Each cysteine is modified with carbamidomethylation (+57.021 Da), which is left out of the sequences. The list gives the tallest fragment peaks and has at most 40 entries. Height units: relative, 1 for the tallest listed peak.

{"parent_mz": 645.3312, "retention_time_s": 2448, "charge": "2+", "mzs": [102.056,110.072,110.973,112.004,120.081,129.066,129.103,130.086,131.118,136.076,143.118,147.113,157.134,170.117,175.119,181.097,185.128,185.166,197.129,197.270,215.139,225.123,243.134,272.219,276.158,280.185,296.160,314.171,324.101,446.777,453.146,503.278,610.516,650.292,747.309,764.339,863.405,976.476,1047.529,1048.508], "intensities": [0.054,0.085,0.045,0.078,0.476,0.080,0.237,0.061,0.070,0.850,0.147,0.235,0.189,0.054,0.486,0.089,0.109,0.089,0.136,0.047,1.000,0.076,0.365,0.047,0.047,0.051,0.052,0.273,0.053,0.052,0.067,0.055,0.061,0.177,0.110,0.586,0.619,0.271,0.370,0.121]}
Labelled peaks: a1 102.06; internal-IA-28 157.13; y1 175.12; internal-IA 185.13; a2 215.14; b2-18 225.12; b2 243.13; b3-18 296.16; b3 314.17; y5 650.29; y6-17 747.31; y6 764.34; y7 863.41; y9 1047.53
Best hit: EIALVNSCIDR
Match confidence: near certain
Elemental formula: C53H92N16O19S
Mass error: +2.6 ppm
Bond coverage: 6 of 10
Protein match: CRISPR-associated endonuclease Cas9 (csn1, S6A330)
Location: 493-503
Neutral mass: 1288.648 Da

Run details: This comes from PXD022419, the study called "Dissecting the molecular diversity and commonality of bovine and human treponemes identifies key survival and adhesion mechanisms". Conditions of this sample: organism: Treponema pedis; material: cell pellet. The digesting enzyme was trypsin. The instrument was Q Exactive.